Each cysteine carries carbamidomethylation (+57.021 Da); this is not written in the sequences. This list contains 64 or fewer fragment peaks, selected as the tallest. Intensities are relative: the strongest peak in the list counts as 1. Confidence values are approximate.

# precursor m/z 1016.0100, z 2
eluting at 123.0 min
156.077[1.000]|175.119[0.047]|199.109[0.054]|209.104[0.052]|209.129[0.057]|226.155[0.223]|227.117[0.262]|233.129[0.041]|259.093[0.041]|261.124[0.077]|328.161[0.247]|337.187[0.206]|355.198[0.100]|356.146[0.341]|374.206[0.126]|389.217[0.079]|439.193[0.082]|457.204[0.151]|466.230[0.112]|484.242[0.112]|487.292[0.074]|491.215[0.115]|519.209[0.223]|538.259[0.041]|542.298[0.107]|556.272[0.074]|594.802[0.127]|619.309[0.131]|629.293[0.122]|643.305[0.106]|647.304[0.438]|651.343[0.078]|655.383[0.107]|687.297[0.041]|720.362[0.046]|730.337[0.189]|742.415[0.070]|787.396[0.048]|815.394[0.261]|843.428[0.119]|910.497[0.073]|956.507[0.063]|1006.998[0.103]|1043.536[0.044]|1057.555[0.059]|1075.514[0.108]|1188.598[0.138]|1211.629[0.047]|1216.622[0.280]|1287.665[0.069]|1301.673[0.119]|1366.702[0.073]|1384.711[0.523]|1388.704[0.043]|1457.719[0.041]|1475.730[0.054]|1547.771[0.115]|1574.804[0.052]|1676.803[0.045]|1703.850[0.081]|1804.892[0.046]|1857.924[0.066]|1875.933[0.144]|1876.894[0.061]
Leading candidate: KPEEYPAPYLLSSVETAH
ID confidence: confident, 98%
Not ruled out: nothing close
Molecular formula: C93H139N21O30 | Theoretical neutral mass: 2029.9997 Da | Precursor error: +2.8 ppm | Explained intensity: 92% | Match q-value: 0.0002 | Precursor neutral mass: 2030.005 Da | Residues whose order the peaks leave open: K1-P2, P8-Y9
Fragment annotation:
m/z 156.077: y1
m/z 209.104: y2-H2O
m/z 209.129: b2-NH3
m/z 226.155: b2
m/z 227.117: y2
m/z 233.129: int. YP-CO
m/z 259.093: int. EE
m/z 261.124: int. YP
m/z 328.161: y3
m/z 337.187: b3-H2O
m/z 355.198: b3
m/z 356.146: int. PEE
m/z 374.206: int. PYL
m/z 439.193: y4-H2O
m/z 457.204: y4
m/z 466.230: b4-H2O
m/z 484.242: b4
m/z 487.292: int. PYLL
m/z 519.209: int. PEEY
m/z 538.259: b9 2+
m/z 542.298: int. PAPYL
m/z 556.272: y5
m/z 594.802: b10 2+
m/z 619.309: a5
m/z 629.293: b5-H2O
m/z 643.305: y6
m/z 647.304: b5
m/z 651.343: b11 2+
m/z 655.383: int. PAPYLL
m/z 687.297: int. PEEYPA
m/z 730.337: y7
m/z 787.396: a7
m/z 815.394: b7
m/z 843.428: y8
m/z 956.507: y9
m/z 1006.998: parent-H2O 2+
m/z 1075.514: b9
m/z 1188.598: b10
m/z 1216.622: y11
m/z 1287.665: y12
m/z 1301.673: b11
m/z 1366.702: y13-H2O
m/z 1384.711: y13
m/z 1388.704: b12
m/z 1457.719: b13-H2O
m/z 1475.730: b13
m/z 1547.771: y14
m/z 1574.804: b14
m/z 1676.803: y15
m/z 1703.850: b15
m/z 1804.892: b16
m/z 1857.924: b17-H2O
m/z 1875.933: b17

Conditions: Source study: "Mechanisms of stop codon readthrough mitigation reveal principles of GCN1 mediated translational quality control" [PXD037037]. Species listed for the study: Caenorhabditis elegans and Homo sapiens. The enzyme used for digestion was trypsin. Fragmentation by HCD; spectra measured on Q Exactive HF.